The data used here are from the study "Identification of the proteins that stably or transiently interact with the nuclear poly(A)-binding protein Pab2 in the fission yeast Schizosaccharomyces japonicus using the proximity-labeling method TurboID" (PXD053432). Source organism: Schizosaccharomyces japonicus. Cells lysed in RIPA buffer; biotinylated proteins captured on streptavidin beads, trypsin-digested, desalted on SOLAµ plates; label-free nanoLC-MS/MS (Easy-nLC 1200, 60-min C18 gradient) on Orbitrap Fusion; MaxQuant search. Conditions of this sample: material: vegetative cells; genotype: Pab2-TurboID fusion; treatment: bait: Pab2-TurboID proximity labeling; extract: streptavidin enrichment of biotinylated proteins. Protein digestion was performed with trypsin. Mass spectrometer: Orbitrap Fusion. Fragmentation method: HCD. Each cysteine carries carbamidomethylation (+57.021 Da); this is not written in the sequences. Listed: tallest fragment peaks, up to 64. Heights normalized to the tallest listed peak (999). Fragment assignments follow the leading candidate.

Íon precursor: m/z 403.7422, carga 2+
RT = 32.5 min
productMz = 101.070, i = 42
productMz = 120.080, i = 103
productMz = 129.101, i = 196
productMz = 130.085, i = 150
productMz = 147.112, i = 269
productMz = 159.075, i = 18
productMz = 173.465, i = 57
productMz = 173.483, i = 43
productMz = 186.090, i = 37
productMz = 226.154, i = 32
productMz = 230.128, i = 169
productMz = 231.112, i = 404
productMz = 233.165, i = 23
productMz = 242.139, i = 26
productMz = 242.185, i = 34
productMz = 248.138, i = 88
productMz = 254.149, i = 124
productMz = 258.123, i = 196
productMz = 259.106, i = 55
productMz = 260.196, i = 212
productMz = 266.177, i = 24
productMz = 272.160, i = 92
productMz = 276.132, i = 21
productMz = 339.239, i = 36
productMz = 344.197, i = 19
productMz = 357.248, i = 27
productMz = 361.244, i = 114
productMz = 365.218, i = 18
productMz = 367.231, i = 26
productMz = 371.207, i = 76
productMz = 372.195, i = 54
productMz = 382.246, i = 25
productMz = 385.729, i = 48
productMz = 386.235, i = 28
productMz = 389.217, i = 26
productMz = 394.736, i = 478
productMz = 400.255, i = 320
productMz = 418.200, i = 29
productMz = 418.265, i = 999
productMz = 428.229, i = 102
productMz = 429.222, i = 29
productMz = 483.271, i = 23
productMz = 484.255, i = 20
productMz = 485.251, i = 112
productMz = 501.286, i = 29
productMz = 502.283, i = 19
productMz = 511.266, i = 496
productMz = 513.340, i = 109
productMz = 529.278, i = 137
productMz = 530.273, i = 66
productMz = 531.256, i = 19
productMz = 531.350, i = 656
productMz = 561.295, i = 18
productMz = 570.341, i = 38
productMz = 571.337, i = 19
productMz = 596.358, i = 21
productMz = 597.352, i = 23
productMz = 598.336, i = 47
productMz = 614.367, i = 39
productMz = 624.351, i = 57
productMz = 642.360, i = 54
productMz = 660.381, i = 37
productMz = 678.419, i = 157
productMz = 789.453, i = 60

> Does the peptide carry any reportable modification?
None.

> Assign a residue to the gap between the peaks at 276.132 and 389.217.
The step is 113.085; leucine or isoleucine (L/I) has residue mass 113.084 and matches it.

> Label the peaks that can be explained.
y1 147.112, y2 260.196, y3 361.244, y4 418.265, y5 531.350, y5^2 266.177, y6 678.419, b2 276.132, b3 389.217, b6 660.381, y1-18 129.101, y1-17 130.085, y2-18 242.185, y4-18 400.255, y5-18 513.340, b2-18 258.123, b2-17 259.106, b3-18 371.207, b3-17 372.195, b4-18 428.229, b5-18 529.278, b6-18 642.360, a1 101.070, a2 248.138, parent-18^2 394.736, int GT 159.075, int LGT-18 254.149, int LGT 272.160, imm. F 120.080

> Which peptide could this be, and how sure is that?
QFLGTLK
Probability: 99%

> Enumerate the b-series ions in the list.
b2, b3 and b6.

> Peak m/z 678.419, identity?
m/z 678.419 is y6: the last 6 residues (FLGTLK), charge 1+.

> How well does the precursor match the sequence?
By calculation the m/z is 403.7422, which means an error of +0.1 ppm.

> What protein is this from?
SP-L1 (rpl302, B6K0Q3), residues 574 to 580 (not unique: other genes encoding it, 1).